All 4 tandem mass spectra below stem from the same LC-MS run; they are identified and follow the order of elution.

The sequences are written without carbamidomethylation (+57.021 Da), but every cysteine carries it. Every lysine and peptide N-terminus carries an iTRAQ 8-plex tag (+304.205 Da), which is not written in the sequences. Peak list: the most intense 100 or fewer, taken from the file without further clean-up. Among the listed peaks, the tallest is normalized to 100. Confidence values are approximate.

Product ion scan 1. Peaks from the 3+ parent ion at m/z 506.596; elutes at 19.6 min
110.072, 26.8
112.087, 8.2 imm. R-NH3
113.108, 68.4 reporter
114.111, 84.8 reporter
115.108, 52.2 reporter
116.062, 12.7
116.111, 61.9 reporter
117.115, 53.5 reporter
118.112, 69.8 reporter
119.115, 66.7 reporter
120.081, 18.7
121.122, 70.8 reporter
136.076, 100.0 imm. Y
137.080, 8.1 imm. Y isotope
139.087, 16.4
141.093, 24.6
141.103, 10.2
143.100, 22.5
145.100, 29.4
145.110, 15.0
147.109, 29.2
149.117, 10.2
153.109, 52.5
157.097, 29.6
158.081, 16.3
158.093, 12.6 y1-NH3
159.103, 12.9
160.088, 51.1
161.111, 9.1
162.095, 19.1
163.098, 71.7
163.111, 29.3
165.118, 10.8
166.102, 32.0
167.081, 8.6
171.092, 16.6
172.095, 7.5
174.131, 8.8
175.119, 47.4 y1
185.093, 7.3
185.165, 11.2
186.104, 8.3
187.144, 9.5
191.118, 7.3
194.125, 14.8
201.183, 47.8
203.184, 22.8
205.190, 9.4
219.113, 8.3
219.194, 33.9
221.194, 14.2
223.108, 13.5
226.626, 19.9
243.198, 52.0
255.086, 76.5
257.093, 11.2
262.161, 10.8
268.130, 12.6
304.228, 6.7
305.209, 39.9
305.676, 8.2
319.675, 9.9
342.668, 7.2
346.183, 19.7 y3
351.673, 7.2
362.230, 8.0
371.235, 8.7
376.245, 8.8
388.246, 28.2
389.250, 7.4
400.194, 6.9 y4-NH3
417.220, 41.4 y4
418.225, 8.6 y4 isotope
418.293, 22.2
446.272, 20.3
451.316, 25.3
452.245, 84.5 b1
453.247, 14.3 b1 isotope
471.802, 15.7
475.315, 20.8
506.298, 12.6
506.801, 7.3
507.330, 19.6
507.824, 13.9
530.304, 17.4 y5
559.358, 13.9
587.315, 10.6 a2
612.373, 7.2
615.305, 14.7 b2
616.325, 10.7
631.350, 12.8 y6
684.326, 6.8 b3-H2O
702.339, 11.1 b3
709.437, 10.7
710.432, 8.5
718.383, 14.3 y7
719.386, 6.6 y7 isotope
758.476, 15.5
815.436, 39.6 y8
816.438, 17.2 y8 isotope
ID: M[+15.9949]YSPSTLAGNR as its M+1 isotope
P(correct): 99%
Not ruled out: none
Theoretical neutral mass: 1515.7658 Da | Protein: Ferredoxin--NADP reductase (petH, B0JT35)

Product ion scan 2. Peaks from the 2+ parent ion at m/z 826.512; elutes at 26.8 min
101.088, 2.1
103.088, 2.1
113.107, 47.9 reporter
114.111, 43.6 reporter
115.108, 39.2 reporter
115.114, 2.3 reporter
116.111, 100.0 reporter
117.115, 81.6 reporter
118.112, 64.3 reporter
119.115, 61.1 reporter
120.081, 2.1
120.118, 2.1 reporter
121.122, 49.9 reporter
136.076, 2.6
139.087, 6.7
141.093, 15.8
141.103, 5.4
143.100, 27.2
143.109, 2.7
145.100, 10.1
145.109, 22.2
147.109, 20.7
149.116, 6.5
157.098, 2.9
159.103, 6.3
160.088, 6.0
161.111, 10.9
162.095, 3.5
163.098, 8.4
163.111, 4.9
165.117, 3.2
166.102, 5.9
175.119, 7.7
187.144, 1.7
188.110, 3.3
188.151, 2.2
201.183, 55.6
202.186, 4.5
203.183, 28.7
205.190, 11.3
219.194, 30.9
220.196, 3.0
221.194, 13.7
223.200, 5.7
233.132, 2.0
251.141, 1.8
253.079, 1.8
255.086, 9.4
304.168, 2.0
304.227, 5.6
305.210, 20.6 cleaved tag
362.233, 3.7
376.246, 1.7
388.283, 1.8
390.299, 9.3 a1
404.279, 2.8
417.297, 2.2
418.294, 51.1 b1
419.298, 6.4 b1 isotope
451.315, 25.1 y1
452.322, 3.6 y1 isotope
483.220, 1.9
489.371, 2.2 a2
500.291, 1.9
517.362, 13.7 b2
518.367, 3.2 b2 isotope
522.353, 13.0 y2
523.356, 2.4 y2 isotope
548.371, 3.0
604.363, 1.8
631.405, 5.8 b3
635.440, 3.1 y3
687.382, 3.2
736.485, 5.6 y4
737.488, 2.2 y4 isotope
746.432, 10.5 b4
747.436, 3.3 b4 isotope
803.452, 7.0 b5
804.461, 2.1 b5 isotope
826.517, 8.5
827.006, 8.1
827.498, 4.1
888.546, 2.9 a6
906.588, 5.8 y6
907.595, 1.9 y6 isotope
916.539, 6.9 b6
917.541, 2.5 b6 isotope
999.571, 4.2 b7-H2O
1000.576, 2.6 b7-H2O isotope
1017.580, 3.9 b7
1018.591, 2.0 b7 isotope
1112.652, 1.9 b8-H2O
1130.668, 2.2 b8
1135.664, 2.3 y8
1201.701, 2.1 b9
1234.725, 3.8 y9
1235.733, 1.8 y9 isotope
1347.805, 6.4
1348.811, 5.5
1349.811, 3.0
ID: IVNDGITIAK
P(correct): 99%
Not ruled out: none
Theoretical neutral mass: 1651.0130 Da | Protein: Chaperonin GroEL (groEL1, B0JUI2)

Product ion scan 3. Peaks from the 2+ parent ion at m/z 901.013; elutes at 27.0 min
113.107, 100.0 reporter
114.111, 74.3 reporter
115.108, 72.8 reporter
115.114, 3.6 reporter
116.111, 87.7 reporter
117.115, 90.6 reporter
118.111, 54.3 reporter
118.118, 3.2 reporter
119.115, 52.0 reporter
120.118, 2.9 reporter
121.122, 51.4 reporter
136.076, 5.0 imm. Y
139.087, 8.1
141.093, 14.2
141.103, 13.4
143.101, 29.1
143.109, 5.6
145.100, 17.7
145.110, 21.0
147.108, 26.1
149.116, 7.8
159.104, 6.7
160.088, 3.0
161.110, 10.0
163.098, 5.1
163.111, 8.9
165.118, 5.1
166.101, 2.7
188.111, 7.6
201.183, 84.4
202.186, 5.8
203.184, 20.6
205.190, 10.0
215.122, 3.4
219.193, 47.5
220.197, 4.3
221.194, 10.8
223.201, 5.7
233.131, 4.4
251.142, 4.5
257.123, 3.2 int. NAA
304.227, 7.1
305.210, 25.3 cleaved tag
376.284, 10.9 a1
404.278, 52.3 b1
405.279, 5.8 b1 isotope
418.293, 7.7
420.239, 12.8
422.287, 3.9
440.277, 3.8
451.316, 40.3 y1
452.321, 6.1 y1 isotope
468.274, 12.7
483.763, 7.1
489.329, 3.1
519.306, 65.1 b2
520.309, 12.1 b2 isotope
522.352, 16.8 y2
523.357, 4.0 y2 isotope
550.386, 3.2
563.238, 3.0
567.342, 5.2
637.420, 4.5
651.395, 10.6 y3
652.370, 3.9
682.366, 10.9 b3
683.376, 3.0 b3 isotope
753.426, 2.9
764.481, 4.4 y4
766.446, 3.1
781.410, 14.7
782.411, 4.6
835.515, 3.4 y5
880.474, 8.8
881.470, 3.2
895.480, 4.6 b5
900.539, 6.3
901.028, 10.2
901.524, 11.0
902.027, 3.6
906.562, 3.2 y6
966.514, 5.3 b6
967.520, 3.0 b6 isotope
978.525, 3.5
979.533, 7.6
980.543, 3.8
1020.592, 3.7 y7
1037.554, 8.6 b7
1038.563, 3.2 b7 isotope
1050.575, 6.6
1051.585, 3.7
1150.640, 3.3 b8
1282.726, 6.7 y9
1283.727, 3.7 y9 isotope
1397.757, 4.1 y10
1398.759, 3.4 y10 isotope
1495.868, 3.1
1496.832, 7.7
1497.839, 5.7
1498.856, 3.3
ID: VN[+0.9840]YVNAAIEAK
P(correct): 99%
Not ruled out: none
Theoretical neutral mass: 1800.0243 Da | Protein: D-3-phosphoglycerate dehydrogenase (serA, B0JX04)

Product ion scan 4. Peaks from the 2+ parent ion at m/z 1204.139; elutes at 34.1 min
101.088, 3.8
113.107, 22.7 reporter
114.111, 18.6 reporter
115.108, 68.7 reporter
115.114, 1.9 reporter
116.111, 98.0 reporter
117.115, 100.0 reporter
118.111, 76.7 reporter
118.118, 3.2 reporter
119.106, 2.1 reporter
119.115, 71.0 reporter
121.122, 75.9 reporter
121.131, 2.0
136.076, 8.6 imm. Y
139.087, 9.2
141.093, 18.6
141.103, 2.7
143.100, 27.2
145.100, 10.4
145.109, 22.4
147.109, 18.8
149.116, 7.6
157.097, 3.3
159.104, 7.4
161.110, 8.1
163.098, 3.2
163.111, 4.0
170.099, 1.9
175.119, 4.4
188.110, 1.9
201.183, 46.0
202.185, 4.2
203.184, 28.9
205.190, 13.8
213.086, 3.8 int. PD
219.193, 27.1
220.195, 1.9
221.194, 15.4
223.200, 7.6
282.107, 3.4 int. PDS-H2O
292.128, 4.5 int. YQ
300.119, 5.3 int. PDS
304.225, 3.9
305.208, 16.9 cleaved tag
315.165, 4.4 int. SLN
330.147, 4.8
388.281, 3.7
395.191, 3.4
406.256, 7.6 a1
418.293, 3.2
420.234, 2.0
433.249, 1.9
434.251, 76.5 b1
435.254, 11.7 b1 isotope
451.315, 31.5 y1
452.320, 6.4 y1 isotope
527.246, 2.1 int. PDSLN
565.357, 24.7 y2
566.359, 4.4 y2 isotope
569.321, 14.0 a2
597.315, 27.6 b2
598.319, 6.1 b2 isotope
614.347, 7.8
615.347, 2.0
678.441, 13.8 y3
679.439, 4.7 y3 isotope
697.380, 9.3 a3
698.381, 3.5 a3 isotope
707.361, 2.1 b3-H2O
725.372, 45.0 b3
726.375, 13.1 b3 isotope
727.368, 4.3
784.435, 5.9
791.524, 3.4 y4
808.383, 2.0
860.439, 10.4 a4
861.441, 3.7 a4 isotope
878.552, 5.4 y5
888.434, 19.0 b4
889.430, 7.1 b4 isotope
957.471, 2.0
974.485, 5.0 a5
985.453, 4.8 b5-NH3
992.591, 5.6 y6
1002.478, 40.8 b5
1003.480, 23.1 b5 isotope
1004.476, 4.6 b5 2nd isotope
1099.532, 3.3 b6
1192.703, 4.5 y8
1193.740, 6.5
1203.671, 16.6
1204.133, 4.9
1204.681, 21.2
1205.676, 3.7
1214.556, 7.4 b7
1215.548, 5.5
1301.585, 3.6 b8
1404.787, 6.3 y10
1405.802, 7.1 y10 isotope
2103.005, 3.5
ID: EYQYNPDSLNSLLNK as its M+1 isotope
P(correct): 99%
Not ruled out: none
Theoretical neutral mass: 2405.2688 Da | Protein: Acetate kinase (ackA, B0JMT8)

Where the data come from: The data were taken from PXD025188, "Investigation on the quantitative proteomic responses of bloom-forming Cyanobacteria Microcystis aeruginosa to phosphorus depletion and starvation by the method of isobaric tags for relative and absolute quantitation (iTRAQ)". Organism of origin: Microcystis aeruginosa. Cells ground in liquid nitrogen, TCA/acetone precipitation, SDT lysis, FASP trypsin digestion, 8-plex iTRAQ labelling, pooled, SCX fractionation into 15 fractions, C18 nanoLC-MS/MS (60 min) on Q Exactive, positive mode, top-10 HCD. The digest was prepared with trypsin. Instrument and fragmentation method: Q Exactive HF, HCD.